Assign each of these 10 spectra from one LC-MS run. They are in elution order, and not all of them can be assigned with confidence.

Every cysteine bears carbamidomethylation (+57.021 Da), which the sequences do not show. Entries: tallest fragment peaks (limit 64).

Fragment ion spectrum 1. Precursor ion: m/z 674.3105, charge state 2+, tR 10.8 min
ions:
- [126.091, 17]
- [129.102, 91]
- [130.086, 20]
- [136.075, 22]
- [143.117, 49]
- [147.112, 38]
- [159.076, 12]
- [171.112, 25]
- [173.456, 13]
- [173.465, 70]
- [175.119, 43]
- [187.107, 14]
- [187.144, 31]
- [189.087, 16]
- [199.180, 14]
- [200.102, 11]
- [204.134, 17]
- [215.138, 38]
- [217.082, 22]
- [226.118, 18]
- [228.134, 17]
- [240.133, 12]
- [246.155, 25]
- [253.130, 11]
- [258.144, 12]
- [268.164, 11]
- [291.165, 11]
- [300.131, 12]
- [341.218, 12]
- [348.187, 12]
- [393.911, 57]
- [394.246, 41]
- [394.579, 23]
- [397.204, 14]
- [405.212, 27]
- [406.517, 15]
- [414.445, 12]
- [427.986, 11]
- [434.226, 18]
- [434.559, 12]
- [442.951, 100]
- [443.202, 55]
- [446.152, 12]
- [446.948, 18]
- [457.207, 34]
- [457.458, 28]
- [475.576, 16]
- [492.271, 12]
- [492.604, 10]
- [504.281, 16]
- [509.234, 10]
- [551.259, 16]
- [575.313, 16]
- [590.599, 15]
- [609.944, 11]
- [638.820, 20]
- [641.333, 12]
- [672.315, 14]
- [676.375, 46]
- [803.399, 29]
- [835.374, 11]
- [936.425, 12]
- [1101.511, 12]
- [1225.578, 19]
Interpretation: TDNDVNNAVNSGK
Match probability: 99%
Mass error: +0.2 ppm | Matched intensity: 22% | Neutral mass: 1346.606 Da
Peaks accounted for: 129.102 -> y1-H2O, 147.112 -> y1, 803.399 -> y8, 405.212 -> y4, 217.082 -> b2, 130.086 -> y1-NH3, 204.134 -> y2, 504.281 -> y5, 575.313 -> y6, 189.087 -> a2, 187.107 -> y2-NH3, 446.152 -> b4, 291.165 -> y3

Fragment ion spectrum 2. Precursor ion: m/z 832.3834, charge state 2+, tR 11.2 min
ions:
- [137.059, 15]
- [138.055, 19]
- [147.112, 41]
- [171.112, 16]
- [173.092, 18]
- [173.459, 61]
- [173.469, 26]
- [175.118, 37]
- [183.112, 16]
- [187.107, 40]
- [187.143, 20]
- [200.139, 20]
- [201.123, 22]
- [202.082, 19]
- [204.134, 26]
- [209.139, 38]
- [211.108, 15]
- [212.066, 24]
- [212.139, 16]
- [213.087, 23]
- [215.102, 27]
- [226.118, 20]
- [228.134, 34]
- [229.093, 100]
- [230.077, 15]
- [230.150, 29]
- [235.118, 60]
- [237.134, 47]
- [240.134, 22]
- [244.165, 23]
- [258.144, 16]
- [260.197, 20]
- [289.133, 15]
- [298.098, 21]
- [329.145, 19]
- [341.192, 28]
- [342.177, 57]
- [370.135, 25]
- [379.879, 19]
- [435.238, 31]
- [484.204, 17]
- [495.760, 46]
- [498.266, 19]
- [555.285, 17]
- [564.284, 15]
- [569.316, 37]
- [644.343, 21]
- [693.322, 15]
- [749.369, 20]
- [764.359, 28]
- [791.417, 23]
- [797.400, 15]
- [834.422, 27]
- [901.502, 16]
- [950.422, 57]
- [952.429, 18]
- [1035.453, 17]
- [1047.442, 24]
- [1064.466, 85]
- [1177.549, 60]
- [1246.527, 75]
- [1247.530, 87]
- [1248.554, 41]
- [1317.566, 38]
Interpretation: VDNSALNGEAEECKK
Match probability: 99%
Mass error: +0.2 ppm | Matched intensity: 23% | Neutral mass: 1662.752 Da
Peaks accounted for: 1064.466 -> y9, 1177.549 -> y10, 950.422 -> y8, 147.112 -> y1, 187.107 -> a2, 435.238 -> y3, 764.359 -> y6, 215.102 -> b2, 1047.442 -> y9-NH3, 329.145 -> b3, 564.284 -> y4, 693.322 -> y5

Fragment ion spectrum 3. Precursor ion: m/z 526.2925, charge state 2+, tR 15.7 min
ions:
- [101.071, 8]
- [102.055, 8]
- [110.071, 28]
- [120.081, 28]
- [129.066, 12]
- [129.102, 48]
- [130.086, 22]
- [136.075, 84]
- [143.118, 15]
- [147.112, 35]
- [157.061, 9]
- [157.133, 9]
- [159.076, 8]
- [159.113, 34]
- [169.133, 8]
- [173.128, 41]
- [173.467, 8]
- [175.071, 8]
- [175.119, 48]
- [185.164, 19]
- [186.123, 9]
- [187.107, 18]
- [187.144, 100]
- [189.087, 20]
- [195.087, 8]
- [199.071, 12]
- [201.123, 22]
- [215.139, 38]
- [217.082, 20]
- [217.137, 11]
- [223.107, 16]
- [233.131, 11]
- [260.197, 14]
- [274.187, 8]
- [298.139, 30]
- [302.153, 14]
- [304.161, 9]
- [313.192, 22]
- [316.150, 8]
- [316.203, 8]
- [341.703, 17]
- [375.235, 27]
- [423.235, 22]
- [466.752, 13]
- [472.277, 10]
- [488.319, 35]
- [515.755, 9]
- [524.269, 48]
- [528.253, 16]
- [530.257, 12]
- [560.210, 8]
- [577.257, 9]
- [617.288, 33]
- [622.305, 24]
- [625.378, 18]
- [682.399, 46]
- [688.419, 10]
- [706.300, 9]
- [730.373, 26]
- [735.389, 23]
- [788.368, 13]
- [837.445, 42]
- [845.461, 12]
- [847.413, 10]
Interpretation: TLNLDGYKK
Match probability: 45%
Other possibilities: TLGTYQQIK (prob. 5%)
The fragments do not clearly separate these candidates.
Neutral mass: 1050.570 Da
Peaks accounted for, assuming the first: 187.144 -> a2, 136.075 -> imm. Y, 129.102 -> y1-H2O, 837.445 -> y7, 215.139 -> b2, 147.112 -> y1, 130.086 -> y1-NH3

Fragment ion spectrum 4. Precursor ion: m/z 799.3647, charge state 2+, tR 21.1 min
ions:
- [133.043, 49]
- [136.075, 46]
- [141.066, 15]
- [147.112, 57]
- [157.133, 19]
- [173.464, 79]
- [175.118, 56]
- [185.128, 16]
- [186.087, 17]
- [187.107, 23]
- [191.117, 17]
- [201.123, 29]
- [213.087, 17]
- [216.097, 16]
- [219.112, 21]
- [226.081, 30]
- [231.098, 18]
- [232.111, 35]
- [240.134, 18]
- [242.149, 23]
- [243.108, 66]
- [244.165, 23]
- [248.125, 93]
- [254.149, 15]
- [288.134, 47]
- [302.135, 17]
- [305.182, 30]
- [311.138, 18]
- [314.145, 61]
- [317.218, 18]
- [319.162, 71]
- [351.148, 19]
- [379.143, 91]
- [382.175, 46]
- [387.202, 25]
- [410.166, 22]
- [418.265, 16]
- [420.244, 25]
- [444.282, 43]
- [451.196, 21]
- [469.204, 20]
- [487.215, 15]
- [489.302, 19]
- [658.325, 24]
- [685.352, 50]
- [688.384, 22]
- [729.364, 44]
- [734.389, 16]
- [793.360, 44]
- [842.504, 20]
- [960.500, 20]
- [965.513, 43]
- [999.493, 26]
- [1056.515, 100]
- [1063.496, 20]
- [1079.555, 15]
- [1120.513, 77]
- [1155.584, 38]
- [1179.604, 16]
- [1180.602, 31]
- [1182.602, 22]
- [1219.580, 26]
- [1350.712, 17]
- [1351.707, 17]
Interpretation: FACVGGNVATNAGGM(+15.99)R
Match probability: 90%
Mass error: +0.7 ppm | Matched intensity: 31% | Neutral mass: 1596.715 Da
Peaks accounted for: 1056.515 -> y12-CH4SO, 379.143 -> b3, 1120.513 -> y12, 175.118 -> y1, 133.043 -> imm. C(cam), 793.360 -> y8, 729.364 -> y8-CH4SO, 1155.584 -> y13-CH4SO, 1219.580 -> y13, 999.493 -> y11-CH4SO, 658.325 -> y7-CH4SO, 219.112 -> b2, 1063.496 -> y11, 351.148 -> a3, 191.117 -> a2

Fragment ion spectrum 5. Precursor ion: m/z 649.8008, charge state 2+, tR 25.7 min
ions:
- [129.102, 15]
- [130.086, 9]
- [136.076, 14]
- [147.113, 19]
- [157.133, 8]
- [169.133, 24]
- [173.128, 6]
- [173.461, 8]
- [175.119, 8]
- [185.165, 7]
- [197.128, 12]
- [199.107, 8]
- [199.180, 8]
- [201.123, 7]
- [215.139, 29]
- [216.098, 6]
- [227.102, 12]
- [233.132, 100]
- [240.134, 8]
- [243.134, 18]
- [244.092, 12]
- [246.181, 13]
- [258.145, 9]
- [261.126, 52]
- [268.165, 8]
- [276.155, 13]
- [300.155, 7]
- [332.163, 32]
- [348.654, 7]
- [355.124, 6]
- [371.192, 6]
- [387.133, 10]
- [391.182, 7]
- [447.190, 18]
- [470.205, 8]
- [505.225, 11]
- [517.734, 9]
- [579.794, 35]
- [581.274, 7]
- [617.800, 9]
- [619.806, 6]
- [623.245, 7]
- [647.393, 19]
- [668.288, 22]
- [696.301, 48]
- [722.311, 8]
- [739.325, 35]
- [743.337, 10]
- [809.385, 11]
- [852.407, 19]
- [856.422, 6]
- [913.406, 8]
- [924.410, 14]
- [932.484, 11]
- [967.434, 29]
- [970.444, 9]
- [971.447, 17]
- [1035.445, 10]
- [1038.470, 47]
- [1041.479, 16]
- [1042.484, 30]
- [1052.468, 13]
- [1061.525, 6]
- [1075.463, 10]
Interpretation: M(+15.99)LADIAYNDEK
Match probability: 99%
Mass error: +0.8 ppm | Matched intensity: 49% | Neutral mass: 1297.587 Da
Peaks accounted for: 233.132 -> a2, 261.126 -> b2, 1038.470 -> y9, 739.325 -> y6, 332.163 -> b3, 967.434 -> y8, 668.288 -> y5, 852.407 -> y7, 147.113 -> y1, 447.190 -> b4, 129.102 -> y1-H2O, 136.076 -> imm. Y, 276.155 -> y2, 197.128 -> b2-CH4SO, 505.225 -> y4, 258.145 -> y2-H2O, 617.800 -> p-CH4SO²⁺, 130.086 -> y1-NH3, 268.165 -> b3-CH4SO, 300.155 -> int LAD, 391.182 -> y3, 371.192 -> int ADIA

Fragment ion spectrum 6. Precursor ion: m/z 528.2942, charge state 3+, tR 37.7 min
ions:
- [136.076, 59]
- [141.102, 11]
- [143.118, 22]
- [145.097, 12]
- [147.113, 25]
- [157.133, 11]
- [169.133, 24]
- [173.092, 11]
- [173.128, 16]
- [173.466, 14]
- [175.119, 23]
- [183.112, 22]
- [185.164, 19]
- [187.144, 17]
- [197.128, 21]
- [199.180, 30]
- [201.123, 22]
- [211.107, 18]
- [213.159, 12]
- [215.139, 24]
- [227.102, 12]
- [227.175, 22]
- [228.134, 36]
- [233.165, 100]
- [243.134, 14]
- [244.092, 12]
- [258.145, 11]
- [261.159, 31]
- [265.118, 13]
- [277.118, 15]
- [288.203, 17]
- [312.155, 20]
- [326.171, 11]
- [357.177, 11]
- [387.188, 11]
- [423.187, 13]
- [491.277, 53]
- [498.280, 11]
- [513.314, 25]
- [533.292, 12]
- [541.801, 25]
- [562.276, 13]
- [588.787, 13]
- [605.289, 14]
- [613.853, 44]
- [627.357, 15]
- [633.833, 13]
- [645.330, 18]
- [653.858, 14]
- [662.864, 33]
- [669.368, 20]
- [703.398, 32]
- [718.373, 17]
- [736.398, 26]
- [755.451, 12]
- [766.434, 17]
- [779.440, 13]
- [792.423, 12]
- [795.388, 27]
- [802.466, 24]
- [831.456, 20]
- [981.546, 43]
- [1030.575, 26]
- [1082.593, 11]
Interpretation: QVEPVVTDDLNLLK
Match probability: 90%
Mass error: -0.4 ppm | Matched intensity: 14% | Neutral mass: 1581.861 Da
Peaks accounted for: 613.853 -> y11²⁺, 228.134 -> b2, 1030.575 -> y9, 147.113 -> y1, 669.368 -> y12-H2O²⁺, 211.107 -> b2-NH3, 187.144 -> y3²⁺, 357.177 -> b3

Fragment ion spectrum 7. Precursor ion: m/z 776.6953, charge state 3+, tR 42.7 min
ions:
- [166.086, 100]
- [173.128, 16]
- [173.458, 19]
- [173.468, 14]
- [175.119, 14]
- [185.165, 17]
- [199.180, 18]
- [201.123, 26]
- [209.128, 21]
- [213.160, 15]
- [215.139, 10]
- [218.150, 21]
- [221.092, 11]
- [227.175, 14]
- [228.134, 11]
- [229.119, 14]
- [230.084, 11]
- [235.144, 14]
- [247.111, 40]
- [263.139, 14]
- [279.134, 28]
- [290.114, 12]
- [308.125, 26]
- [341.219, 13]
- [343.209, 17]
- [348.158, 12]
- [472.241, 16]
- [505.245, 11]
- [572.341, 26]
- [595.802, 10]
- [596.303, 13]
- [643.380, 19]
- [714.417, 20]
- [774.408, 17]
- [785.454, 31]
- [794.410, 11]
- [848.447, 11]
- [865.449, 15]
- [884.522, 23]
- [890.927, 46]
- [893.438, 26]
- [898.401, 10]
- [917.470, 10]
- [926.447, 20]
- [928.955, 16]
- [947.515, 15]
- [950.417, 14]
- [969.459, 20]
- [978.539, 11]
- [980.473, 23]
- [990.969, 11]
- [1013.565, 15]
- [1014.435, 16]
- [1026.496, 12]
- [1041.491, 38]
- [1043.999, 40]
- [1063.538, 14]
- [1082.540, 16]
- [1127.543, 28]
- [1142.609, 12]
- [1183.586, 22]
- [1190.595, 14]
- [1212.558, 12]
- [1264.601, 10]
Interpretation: VM(+15.99)TEAPTQELADKYCEEVAK
Match probability: 90%
Mass error: -0.9 ppm | Matched intensity: 22% | Neutral mass: 2327.064 Da
Peaks accounted for: 890.927 -> y15²⁺, 247.111 -> b2, 1041.491 -> y18²⁺, 201.123 -> y2-NH3, 218.150 -> y2, 926.447 -> y16²⁺, 472.241 -> int TQEL, 1026.496 -> y8, 348.158 -> b3, 1212.558 -> y10, 990.969 -> y17²⁺, 898.401 -> y7

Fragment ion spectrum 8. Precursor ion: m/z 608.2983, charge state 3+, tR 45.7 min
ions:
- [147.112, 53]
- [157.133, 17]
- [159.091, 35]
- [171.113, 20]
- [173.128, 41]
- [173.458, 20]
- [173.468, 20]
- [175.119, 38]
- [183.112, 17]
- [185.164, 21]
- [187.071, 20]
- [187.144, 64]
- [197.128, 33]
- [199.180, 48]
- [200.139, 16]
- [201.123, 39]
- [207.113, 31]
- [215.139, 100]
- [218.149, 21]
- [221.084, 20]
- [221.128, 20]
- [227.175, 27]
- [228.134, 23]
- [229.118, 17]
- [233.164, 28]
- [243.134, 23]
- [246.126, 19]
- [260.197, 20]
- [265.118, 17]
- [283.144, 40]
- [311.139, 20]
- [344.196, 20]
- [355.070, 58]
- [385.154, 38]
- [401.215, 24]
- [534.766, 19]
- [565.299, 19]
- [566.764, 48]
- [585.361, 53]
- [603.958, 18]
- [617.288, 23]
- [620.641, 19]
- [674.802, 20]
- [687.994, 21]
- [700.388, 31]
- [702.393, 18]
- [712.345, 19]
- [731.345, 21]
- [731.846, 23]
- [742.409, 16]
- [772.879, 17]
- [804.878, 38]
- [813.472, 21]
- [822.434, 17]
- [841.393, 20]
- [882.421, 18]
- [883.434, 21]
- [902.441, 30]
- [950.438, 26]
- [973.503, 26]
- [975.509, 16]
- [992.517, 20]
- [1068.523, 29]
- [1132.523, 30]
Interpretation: ITFLDTPGHEAFTAM(+15.99)R
Match probability: 75%
Other possibilities: LTFLDTPGHEAFTAM(+15.99)R (prob. 25%)
The sequence fits with Ile and with Leu.
Neutral mass: 1821.873 Da
Peaks accounted for, assuming the first: 215.139 -> b2, 187.144 -> a2, 566.764 -> y10²⁺, 175.119 -> y1, 804.878 -> y14²⁺, 197.128 -> b2-H2O, 1132.523 -> y10, 1068.523 -> y10-CH4SO, 617.288 -> y11²⁺, 731.846 -> y13²⁺+i, 731.345 -> y13²⁺, 674.802 -> y12²⁺, 841.393 -> y7, 344.196 -> b3-H2O, 712.345 -> y6, 534.766 -> y10-CH4SO²⁺, 772.879 -> y14-CH4SO²⁺

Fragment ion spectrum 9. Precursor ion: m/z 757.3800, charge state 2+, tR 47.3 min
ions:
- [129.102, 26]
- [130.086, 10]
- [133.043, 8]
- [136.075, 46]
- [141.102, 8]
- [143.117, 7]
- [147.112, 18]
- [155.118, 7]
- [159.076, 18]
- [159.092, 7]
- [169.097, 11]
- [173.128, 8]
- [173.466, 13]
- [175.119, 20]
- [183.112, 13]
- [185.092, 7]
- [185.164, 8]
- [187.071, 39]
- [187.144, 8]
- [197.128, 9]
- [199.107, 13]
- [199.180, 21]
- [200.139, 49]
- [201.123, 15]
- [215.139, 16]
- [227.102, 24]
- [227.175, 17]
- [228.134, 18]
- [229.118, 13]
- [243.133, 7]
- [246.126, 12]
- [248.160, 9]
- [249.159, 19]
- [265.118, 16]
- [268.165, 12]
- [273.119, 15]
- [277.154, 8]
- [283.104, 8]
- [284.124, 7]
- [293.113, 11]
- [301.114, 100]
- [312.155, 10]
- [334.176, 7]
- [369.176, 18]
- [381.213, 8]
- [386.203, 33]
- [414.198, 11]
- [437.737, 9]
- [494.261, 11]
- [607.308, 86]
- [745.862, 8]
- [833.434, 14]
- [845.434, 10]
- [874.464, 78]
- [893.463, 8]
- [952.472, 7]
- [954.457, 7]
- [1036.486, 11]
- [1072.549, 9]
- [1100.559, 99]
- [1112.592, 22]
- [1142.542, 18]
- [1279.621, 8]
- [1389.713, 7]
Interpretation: GENIPEPGIPESFK
Match probability: 99%
Mass error: -0.4 ppm | Matched intensity: 58% | Neutral mass: 1512.745 Da
Peaks accounted for: 301.114 -> b3, 1100.559 -> y10, 607.308 -> y5, 874.464 -> y8, 200.139 -> int NI-CO, 187.071 -> b2, 386.203 -> a4, 129.102 -> y1-H2O, 227.102 -> int PE, 147.112 -> y1, 228.134 -> int NI, 159.076 -> a2, 273.119 -> a3, 199.107 -> int PE-CO, 268.165 -> int PGI, 494.261 -> int PEPGI, 414.198 -> b4, 130.086 -> y1-NH3, 437.737 -> y8²⁺, 381.213 -> y3, 283.104 -> b3-H2O, 277.154 -> y2-NH3, 284.124 -> int EPG

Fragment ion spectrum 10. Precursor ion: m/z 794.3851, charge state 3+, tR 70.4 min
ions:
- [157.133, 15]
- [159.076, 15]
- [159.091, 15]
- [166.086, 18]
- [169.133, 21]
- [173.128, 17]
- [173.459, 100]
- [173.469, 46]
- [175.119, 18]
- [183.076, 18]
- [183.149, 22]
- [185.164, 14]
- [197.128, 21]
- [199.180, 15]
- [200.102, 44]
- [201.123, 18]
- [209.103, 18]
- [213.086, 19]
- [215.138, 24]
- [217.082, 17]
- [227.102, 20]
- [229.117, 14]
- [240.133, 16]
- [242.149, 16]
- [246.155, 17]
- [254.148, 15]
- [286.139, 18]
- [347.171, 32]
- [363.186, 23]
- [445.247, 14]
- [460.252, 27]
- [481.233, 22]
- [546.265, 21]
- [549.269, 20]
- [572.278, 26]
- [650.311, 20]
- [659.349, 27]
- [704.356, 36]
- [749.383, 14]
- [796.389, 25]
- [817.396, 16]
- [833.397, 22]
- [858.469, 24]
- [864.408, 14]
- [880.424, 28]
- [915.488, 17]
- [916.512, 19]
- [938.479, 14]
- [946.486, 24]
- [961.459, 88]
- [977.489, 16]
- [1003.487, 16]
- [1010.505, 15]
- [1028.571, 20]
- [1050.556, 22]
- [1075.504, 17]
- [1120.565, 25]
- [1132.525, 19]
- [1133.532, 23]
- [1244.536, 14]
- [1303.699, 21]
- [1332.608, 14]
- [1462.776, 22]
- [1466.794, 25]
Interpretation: AQFAQILYNAEGNPDVTWTDK
Match probability: 99%
Mass error: -0.0 ppm | Matched intensity: 34% | Neutral mass: 2380.133 Da
Peaks accounted for: 961.459 -> y8, 200.102 -> b2, 347.171 -> b3, 659.349 -> b6, 460.252 -> int FAQI, 1120.565 -> b10, 363.186 -> y3, 1133.532 -> y10+i, 481.233 -> y8²⁺, 546.265 -> b5, 549.269 -> y4, 650.311 -> y5, 1132.525 -> y10, 183.076 -> b2-NH3, 1075.504 -> y9, 159.091 -> imm. W, 864.408 -> y7, 749.383 -> y6, 1332.608 -> y12, 1244.536 -> y11-NH3

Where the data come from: Mouse cecal microbial communities were incubated anaerobically in diluted medium with inulin, either unlabeled or uniformly 13C-labeled, to trace substrate assimilation into proteins by proteomic stable isotope probing. Samples were taken over a 24-hour time course (0–24 h) with biological replicates and analysed by label-free metaproteomics. The protein sample was treated with trypsin for digestion. Instrument: Orbitrap Fusion (fragmentation by HCD).